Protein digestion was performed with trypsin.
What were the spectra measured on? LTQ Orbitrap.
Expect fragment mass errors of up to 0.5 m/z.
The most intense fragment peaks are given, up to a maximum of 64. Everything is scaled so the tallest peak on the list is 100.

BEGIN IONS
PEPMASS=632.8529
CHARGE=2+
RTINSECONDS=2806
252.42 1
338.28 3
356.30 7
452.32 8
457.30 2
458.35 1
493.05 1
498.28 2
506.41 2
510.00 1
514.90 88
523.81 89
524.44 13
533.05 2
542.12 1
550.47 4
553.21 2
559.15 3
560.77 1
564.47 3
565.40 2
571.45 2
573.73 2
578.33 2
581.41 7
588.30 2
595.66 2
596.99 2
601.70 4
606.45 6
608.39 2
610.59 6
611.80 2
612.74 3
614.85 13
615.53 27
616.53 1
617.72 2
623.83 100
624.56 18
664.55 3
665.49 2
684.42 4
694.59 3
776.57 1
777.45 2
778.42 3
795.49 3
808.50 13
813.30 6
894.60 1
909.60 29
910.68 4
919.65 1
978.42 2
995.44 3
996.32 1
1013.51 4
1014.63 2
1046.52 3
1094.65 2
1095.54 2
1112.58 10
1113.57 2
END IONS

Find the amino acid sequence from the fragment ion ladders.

Charge 2+ and m/z 632.8529 put the neutral mass of the precursor at 1263.691 Da.

Beginning at water plus a proton (19.018), read the y ions from the C-terminus:
y ion 452.32: +433.30 = residues not identified by this step
y ion 581.41: +129.09 = E
y ion 694.59: +113.18 = L/I
y ion 808.50: +113.91 = N
y ion 909.60: +101.10 = T
y ion 1046.52: +136.92 = H
Subtract the last y ion from the whole peptide (MH+): 218.18 = possibly A + F, or A + M(+15.99), or M + S (order not shown)

b series | from N-terminus | start H+ (1.007):
b ion 356.30: +355.29 = residues not identified by this step
b ion 457.30: +101.00 = T
b ion 684.42: +227.12 = possibly A + R, or K/Q + V, or L/I + N (order not shown)
b ion 813.30: +128.88 = E
b ion 1013.51: +200.21 = possibly A + E, or L/I + S, or T + V (order not shown)
b ion 1112.58: +99.07 = V
(MH+ - H2O) less the final b ion: 134.11 = residues not identified by this step

These singly charged ions give only part of the sequence: {218.18}HTNLE{200.21}V{134.11}. I and L are not distinguished.

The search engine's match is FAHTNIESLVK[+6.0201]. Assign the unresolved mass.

- FA: calculated 218.106, observed 218.18
- SL: calculated 200.116, observed 200.21
- K[+6.0201]: calculated 134.115, observed 134.11
Calculated mass 1263.692 Da; observed 1263.691 Da.

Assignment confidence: 99%
Fragment annotation: [(623.83, "parent-H2O++"), (523.81, "y9++"), (514.90, "y9-H2O++"), (909.60, "y8"), (624.56, "parent-NH3++"), (808.50, "y7"), (1112.58, "b10"), (452.32, "y4"), (581.41, "y5"), (356.30, "b3"), (813.30, "b7"), (1013.51, "b9"), (910.68, "y8 M+1"), (684.42, "b6"), (338.28, "b3-H2O"), (995.44, "b9-H2O"), (694.59, "y6"), (1046.52, "y9"), (795.49, "b7-H2O"), (457.30, "b4"), (1014.63, "b9 M+1"), (1094.65, "b10-H2O"), (1113.57, "b10 M+1"), (996.32, "b9-H2O M+1")]